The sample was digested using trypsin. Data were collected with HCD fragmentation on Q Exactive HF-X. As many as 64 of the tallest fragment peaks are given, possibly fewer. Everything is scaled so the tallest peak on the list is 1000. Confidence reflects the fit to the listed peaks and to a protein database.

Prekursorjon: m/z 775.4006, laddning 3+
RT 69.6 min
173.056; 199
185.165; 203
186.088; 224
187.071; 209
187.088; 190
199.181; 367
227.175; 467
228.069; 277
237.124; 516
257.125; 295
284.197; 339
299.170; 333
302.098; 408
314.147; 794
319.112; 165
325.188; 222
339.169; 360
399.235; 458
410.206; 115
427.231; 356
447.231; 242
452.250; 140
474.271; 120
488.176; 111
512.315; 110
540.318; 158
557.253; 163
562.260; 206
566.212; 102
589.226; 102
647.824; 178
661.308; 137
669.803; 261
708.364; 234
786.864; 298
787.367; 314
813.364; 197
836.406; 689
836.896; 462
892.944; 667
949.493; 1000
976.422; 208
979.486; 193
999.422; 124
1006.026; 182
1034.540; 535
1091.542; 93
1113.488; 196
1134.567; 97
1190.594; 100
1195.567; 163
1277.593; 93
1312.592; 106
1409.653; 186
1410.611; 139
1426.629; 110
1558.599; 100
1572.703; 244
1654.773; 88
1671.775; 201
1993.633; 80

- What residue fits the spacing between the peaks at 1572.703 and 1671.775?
  Gap 99.072: valine (V), residue mass 99.068.

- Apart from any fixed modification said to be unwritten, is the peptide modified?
  The answer is no.

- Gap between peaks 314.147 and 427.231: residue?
  Gap: 113.084 | Match: leucine or isoleucine (L/I) | Residue mass: 113.084

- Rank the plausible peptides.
  - GAQGIIIVYDVTDRDSFNNVK (confidence 99%)

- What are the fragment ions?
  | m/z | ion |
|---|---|
| 186.088 | QG internal |
| 199.181 | II-28 internal |
| 227.175 | II internal |
| 257.125 | b3 |
| 284.197 | GII internal |
| 299.170 | QGI internal |
| 314.147 | b4 |
| 399.235 | a5 |
| 410.206 | b5-17 |
| 427.231 | b5 |
| 474.271 | y4 |
| 512.315 | a6 |
| 540.318 | b6 |
| 647.824 | y11^2 |
| 708.364 | y6 |
| 786.864 | y13^2 |
| 787.367 | y13^2 13C |
| 836.406 | y14^2 |
| 892.944 | y15^2 |
| 949.493 | y16^2 |
| 979.486 | y8 |
| 1006.026 | y17^2 |
| 1034.540 | y18^2 |
| 1195.567 | y10 |
| 1277.593 | y11-17 |
| 1409.653 | y12 |
| 1572.703 | y13 |
| 1654.773 | y14-17 |
| 1671.775 | y14 |

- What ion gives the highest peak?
  The signal at m/z 949.493 corresponds to y16^2, namely the last 16 residues (IIVYDVTDRDSFNNVK), charge 2+.

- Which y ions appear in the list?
  y4, y6, y8, y10, y11, y12, y13, y14, y15, y16, y17 and y18.

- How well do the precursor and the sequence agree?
  Referenced to the computed m/z of 775.4009, the error is -0.4 ppm.